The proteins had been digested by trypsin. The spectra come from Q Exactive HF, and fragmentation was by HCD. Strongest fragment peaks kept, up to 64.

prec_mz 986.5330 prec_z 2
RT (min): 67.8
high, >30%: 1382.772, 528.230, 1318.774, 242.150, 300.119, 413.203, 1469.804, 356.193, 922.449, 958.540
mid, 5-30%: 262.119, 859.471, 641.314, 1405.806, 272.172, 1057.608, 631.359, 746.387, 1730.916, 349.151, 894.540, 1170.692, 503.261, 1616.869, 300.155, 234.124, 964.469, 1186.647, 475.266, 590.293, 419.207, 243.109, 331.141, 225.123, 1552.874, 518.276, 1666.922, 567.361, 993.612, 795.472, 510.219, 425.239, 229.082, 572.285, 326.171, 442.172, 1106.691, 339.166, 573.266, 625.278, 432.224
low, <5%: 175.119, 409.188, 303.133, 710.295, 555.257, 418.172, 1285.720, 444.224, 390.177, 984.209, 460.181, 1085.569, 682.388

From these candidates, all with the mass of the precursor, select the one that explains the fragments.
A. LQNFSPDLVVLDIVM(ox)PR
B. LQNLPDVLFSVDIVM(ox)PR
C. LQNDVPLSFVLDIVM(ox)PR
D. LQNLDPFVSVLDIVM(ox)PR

Selected: A, LQNFSPDLVVLDIVM(ox)PR. The matched b and y ions number 19 for A, 10 for B, 12 for C and 12 for D.

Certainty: 99%
Identified fragments: y1+ = 175.119; b2-NH3+ = 225.123; internal NF-CO = 234.124; b2+ = 242.150; internal QN = 243.109; internal NF = 262.119; y2+ = 272.172; internal SPD = 300.119; internal PDL = 326.171; internal NFS-H2O = 331.141; b3-NH3+ = 339.166; internal NFS = 349.151; b3+ = 356.193; internal QNF = 390.177; internal SPDL = 413.203; y3+ = 419.207; internal PDLV = 425.239; a4+ = 475.266; b4+ = 503.261; y4+ = 518.276; y5-CH4SO+ = 567.361; b5-H2O+ = 572.285; b5-NH3+ = 573.266; b5+ = 590.293; y5+ = 631.359; y6-CH4SO+ = 682.388; y6+ = 746.387; y7-CH4SO+ = 795.472; y7+ = 859.471; y8-CH4SO+ = 894.540; y8+ = 958.540; y9-CH4SO+ = 993.612; y9+ = 1057.608; y10-CH4SO+ = 1106.691; y10+ = 1170.692; y11+ = 1285.720; y12-CH4SO+ = 1318.774; y12+ = 1382.772; y13-CH4SO+ = 1405.806; y13+ = 1469.804; y14-CH4SO+ = 1552.874; y14+ = 1616.869; y15-CH4SO+ = 1666.922; y15+ = 1730.916